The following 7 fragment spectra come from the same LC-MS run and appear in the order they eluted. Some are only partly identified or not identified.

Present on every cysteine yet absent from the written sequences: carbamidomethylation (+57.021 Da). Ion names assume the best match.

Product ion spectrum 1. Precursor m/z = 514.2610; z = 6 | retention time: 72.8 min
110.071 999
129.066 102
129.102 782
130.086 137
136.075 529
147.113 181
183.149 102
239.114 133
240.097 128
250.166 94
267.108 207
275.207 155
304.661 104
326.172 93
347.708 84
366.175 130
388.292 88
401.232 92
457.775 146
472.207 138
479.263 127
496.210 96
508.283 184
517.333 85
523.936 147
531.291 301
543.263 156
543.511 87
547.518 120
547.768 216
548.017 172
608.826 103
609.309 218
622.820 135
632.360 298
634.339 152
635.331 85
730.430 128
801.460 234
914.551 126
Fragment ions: 110.071 Imm-H | 129.102 y1-H2O | 130.086 y1-NH3 | 136.075 Imm-Y | 147.113 y1 | 239.114 a2 | 250.166 y4-H2O^2 | 267.108 b2 | 275.207 y2 | 326.172 PID internal | 366.175 b3 | 388.292 y3 | 479.263 b4 | 517.333 y4 | 523.936 b14^3 | 622.820 b11^2 | 632.360 y5
Best match: HEVLKENGVTHPIDYHTTDYVDEIKK
Chance of being right: 90%
Not ruled out: none in contention
Chemical formula: C137H210N36O45
Monoisotopic mass: 3079.5251 Da
Precursor mass error: -0.9 ppm

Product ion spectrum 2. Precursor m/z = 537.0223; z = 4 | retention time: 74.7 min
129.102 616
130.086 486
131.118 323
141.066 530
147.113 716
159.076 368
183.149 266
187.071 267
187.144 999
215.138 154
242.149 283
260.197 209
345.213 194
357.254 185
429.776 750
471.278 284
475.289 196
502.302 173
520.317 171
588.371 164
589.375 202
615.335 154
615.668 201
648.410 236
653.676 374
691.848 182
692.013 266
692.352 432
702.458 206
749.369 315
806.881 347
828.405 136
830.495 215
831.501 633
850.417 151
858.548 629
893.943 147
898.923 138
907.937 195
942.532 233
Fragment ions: 129.102 y1-H2O | 130.086 y1-NH3 | 147.113 y1 | 159.076 a2 | 187.071 b2 | 260.197 y2 | 615.335 y16^3 | 615.668 y16^3 iso1 | 653.676 y17^3 | 692.013 y18^3 | 692.352 y18^3 iso1
Best match: ADDANVVRDRDLEVDTTLK
Chance of being right: 90%
Not ruled out: none in contention
Chemical formula: C88H149N27O35
Monoisotopic mass: 2144.0709 Da
Precursor mass error: -5.0 ppm

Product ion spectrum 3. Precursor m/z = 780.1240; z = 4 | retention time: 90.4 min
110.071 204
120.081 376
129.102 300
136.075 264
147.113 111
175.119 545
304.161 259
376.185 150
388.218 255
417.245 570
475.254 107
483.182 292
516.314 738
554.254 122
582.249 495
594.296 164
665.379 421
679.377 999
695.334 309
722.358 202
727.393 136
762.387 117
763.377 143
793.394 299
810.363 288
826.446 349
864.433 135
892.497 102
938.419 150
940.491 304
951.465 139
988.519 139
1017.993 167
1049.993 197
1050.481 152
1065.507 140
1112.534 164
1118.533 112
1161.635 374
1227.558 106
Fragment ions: 136.075 Imm-Y | 175.119 y1 | 594.296 y4 | 722.358 y5 | 793.394 y6 | 810.363 b8-NH3 | 864.433 y7 | 938.419 b9-NH3 | 951.465 y8 | 1065.507 y9 | 1118.533 y10-H2O
Best match: QSGQTDPLQKEEVQAGVDAANSAAQQYQR
Chance of being right: 90%
Not ruled out: none in contention
Chemical formula: C128H205N41O50
Monoisotopic mass: 3116.4759 Da
Precursor mass error: -2.9 ppm
Another precursor seems to contribute: TDEHVIDQGDDGDNFYVIER [z=3] - 304.161 y2 | 417.245 y3 | 483.182 b4 | 516.314 y4 | 582.249 b5 | 679.377 y5 | 695.334 b6 | 826.446 y6 | 940.491 y7 | 1112.534 y9 | 1227.558 y10

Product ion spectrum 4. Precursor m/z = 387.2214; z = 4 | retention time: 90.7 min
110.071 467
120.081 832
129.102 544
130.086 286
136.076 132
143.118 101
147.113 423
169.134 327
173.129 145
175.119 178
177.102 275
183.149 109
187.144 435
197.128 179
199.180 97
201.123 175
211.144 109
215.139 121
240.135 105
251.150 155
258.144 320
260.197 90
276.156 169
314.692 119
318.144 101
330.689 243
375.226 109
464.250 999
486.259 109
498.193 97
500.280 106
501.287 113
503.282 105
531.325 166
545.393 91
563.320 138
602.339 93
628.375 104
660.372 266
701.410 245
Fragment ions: 110.071 Imm-H | 129.102 y1-H2O | 130.086 y1-NH3 | 147.113 y1 | 173.129 a2 | 201.123 b2 | 258.144 y2-H2O | 276.156 y2 | 375.226 y3 | 486.259 y4-H2O | 701.410 b6
Best match: VTLLHHVLEEVEK
Chance of being right: 90%
Not ruled out: none in contention
Chemical formula: C70H116N18O21
Monoisotopic mass: 1544.8562 Da
Precursor mass error: +0.2 ppm

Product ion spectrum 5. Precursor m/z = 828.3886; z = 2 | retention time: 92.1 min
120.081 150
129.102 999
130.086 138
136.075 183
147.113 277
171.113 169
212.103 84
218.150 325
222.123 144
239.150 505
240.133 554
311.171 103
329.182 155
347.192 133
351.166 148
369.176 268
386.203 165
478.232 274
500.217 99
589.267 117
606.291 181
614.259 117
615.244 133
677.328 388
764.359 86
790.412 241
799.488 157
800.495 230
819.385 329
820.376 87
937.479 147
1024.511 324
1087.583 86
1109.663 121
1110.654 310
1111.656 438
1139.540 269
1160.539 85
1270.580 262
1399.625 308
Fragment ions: 120.081 Imm-F | 129.102 y1-H2O | 130.086 y1-NH3 | 147.113 y1 | 218.150 y2 | 239.150 b2-H2O | 240.133 b2-NH3 | 329.182 y3-H2O | 347.192 y3 | 369.176 b3-NH3 | 386.203 b3 | 478.232 y4 | 500.217 b4-NH3 | 589.267 y5-NH3 | 606.291 y5 | 614.259 b5-H2O | 615.244 b5-NH3 | 677.328 y6 | 764.359 y13^2 | 790.412 y7 | 819.385 prec-H2O^2 | 937.479 y8 | 1024.511 y9 | 1139.540 y10 | 1160.539 b10-H2O | 1270.580 y11 | 1399.625 y12
Best match: QKEMDSFLAQMEAK
Chance of being right: 99%
Not ruled out: none in contention
Chemical formula: C70H114N18O24S2
Monoisotopic mass: 1654.7695 Da
Precursor mass error: -4.1 ppm

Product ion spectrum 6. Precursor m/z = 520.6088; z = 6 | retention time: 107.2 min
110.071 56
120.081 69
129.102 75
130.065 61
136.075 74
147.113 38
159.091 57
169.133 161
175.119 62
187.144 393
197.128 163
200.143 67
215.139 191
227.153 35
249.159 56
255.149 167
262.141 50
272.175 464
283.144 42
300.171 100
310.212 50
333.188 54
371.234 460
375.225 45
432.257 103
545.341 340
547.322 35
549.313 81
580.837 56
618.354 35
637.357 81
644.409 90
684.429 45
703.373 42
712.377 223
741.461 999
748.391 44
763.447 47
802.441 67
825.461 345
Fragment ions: 110.071 Imm-H | 129.102 y1-H2O | 147.113 y1 | 159.091 Imm-W | 169.133 a2 | 197.128 b2 | 763.447 b7-H2O
Best match: VPEVDIKGPKVDIDVPDVDVHGPDWHLK
Chance of being right: 60%
Not ruled out: something unlisted, probability 40%
Another precursor seems to contribute: WLPVLVASR [z=2] - 175.119 y1 | 300.171 b2 | 333.188 y3 | 432.257 y4 | 545.341 y5 | 644.409 y6 | 741.461 y7

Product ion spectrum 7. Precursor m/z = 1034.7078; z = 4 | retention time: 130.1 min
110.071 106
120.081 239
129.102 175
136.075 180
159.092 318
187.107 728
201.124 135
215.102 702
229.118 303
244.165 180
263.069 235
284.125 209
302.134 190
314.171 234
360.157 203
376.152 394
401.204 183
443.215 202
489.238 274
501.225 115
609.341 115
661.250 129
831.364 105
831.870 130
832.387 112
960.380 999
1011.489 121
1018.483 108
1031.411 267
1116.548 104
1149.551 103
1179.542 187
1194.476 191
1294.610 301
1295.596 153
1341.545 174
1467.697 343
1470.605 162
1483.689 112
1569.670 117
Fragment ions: 110.071 Imm-H | 120.081 Imm-F | 129.102 y1-H2O | 136.075 Imm-Y | 159.092 Imm-W | 187.107 a2 | 201.124 VE-CO internal | 215.102 b2 | 229.118 VE internal | 314.171 b3 | 360.157 MVE internal | 443.215 b4 | 501.225 y4 | 661.250 y5 | 960.380 y7 | 1018.483 b18^2 | 1031.411 y8 | 1194.476 y9 | 1341.545 y10 | 1470.605 y11 | 1569.670 y12
Best match: DVVELTDDTFDKNVLDSEDVWMVEFYAPW(+15.99)CGHCK
Chance of being right: 80%
Not ruled out: DVVELTDDTFDKNVLDSEDVWMVEFYAP(+15.99)WCGHCK, probability 5%
Too few site-determining ions to place the modification firmly.

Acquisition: Origin (species): Mus musculus. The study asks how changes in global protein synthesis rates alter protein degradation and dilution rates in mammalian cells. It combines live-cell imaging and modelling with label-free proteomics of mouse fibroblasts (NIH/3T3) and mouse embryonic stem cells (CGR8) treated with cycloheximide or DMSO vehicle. FASP digestion (TCEP reduction, iodoacetamide alkylation, trypsin/LysC), C18 StageTip desalting; nanoLC on 50 cm C18 column, 150 min gradient, Orbitrap Exploris 480, data-dependent HCD acquisition, label-free quantification. Protease: trypsin. The instrument in this experiment was Orbitrap Exploris 480; ions were fragmented by HCD.